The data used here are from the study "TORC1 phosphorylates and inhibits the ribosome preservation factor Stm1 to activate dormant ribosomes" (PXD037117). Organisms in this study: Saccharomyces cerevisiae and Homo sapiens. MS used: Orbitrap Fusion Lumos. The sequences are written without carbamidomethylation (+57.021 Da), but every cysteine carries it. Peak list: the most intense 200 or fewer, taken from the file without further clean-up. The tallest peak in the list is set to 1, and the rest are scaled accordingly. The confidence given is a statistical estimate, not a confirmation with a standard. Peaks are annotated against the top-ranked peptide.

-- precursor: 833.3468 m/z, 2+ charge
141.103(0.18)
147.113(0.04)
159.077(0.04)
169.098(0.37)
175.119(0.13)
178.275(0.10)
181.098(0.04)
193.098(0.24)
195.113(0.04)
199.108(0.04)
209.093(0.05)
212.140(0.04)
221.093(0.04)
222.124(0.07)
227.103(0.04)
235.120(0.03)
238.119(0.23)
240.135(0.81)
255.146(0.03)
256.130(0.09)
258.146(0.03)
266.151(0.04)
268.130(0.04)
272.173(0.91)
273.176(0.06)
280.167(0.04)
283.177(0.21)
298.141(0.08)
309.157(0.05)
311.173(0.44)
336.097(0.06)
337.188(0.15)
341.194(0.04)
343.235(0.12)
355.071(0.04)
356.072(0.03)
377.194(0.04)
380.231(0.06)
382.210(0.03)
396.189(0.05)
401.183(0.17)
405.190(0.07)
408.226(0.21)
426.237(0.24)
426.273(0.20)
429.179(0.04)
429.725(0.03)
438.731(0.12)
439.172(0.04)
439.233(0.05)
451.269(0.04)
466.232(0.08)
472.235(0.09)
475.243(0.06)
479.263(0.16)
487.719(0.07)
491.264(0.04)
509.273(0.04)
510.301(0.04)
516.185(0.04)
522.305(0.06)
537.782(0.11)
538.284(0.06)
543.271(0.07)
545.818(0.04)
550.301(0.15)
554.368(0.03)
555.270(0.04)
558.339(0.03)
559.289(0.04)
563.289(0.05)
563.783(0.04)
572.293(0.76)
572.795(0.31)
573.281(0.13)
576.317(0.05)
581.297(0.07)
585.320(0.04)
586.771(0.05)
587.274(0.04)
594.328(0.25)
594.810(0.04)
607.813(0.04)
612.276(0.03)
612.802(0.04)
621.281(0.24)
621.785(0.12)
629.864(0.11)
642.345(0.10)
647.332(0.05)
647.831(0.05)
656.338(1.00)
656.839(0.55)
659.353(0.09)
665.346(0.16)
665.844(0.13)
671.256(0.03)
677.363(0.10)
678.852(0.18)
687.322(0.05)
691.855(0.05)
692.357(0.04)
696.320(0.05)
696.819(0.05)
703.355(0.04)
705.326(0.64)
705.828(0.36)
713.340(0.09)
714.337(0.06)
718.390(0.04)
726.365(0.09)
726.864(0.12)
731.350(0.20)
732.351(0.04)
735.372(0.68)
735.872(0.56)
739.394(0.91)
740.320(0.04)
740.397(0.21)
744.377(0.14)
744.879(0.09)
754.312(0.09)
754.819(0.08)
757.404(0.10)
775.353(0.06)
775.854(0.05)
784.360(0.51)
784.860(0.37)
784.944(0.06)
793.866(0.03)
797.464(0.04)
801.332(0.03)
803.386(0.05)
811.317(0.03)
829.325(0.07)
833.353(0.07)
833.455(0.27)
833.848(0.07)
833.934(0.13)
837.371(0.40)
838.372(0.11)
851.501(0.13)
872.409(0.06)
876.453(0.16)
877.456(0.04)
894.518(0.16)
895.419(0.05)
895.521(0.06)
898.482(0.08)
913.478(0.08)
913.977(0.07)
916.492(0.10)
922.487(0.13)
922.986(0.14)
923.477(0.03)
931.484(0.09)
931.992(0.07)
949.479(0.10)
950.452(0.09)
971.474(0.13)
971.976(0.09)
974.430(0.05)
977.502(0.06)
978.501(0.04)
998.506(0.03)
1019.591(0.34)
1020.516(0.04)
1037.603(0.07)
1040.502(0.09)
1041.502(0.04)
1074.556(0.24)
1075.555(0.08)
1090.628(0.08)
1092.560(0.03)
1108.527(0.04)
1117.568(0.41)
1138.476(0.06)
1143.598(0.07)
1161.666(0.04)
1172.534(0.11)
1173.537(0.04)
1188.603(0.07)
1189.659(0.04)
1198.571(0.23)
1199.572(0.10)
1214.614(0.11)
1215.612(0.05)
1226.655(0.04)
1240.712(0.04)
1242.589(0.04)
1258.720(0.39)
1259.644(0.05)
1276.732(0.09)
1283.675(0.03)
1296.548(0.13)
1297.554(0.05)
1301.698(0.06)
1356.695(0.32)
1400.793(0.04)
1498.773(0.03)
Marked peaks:
b2+ 159.077
y1+ 175.119
b3-H2O+ 238.119
APA internal 240.135
y2-NH3+ 255.146
b3+ 256.130
y2+ 272.173
y2+ iso1 273.176
b4-H2O+ 309.157
PAS(ph) internal 336.097
y3-H3PO4+ 341.194
b5-H3PO4+ 396.189
y8-H3PO4++ 438.731
y3+ 439.172
y8-H3PO4++ iso1 439.233
y4-H3PO4+ 472.235
y8++ 487.719
y10-H3PO4++ 537.782
y10-H3PO4++ iso1 538.284
y5-H3PO4+ 585.320
y10++ 586.771
y10++ iso1 587.274
y11-H3PO4++ 621.281
y11-H3PO4++ iso1 621.785
y6-H3PO4+ 642.345
PAS(ph)PTH internal 671.256
y13-H3PO4++ 705.326
y13-H3PO4++ iso1 705.828
b8-H3PO4+ 731.350
b8-H3PO4+ iso1 732.351
y7-H3PO4+ 739.394
y6+ 740.320
y7-H3PO4+ iso1 740.397
y13++ 754.312
y13++ iso1 754.819
precursor-H3PO4++ 784.360
precursor-H3PO4++ iso1 784.860
a8+ 801.332
b8-H2O+ 811.317
b8+ 829.325
precursor++ 833.353
precursor++ iso1 833.848
y7+ 837.371
y7+ iso1 838.372
y8-H3PO4+ 876.453
y8-H3PO4+ iso1 877.456
y8+ 974.430
y9-H3PO4+ 977.502
y9-H3PO4+ iso1 978.501
b11-H3PO4+ 998.506
y10-H3PO4+ 1074.556
y10-H3PO4+ iso1 1075.555
y10+ 1172.534
y10+ iso1 1173.537
b13-H3PO4+ 1296.548
b13-H3PO4+ iso1 1297.554
Assignment: SAPAS(ph)PTHPGLMS(ph)PR
Confidence: good
Other possibilities: S(ph)APASPTHPGLMS(ph)PR (speculative)
The fragments leave the site open.
Elemental formula: C64H106N20O26P2S; Theoretical neutral mass: 1664.6783 Da; Matched intensity: 35%; Backbone bonds with an ion: 9 of 14; Precursor neutral mass: 1664.679 Da